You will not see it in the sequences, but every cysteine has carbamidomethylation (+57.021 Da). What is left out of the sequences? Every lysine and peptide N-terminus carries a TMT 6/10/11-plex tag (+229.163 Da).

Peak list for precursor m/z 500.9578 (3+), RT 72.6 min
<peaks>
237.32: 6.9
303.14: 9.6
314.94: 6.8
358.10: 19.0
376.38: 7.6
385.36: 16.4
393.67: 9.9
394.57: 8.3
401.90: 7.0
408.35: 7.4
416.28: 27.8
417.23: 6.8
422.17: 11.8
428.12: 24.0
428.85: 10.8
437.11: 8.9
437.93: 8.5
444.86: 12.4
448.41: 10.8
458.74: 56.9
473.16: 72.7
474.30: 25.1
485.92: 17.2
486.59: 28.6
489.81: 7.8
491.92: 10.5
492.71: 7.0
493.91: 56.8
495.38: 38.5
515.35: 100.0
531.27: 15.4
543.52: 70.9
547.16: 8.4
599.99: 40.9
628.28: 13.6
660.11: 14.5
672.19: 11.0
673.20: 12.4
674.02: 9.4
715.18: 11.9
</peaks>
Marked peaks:
  515.35 y4
  543.52 b8(2+)
  493.91 b7(2+)
  599.99 b9(2+)
  416.28 y3
  358.10 b1
  628.28 y5
  715.18 b4
  393.67 y7(2+)
  303.14 y2
  437.11 b6(2+)
  401.90 b5(2+)
  314.94 y5(2+)
  417.23 y3 13C
Best match: QEEVSAIVIQR, probability 0.98
PTMs: only the fixed ones
Elemental formula: C62[13C]4H114N17[15N]O21
Monoisotopic mass: 1499.8510 Da
Error: +0.3 ppm
Share of listed intensity explained: 46%
Bond coverage: 7 of 10
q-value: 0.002
Protein: Sodium channel protein type 2 subunit alpha (Scn2a, B1AWN6)
Residues: 1905-1915
Order not fixed by the main ion series: E2-V4, Q10-R11

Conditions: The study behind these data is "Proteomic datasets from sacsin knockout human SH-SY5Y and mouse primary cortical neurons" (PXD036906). The sample material stems from Mus musculus. Proteolysis was carried out with trypsin. Fragmentation used: CID. Fragment m/z values are accurate only to about 0.5.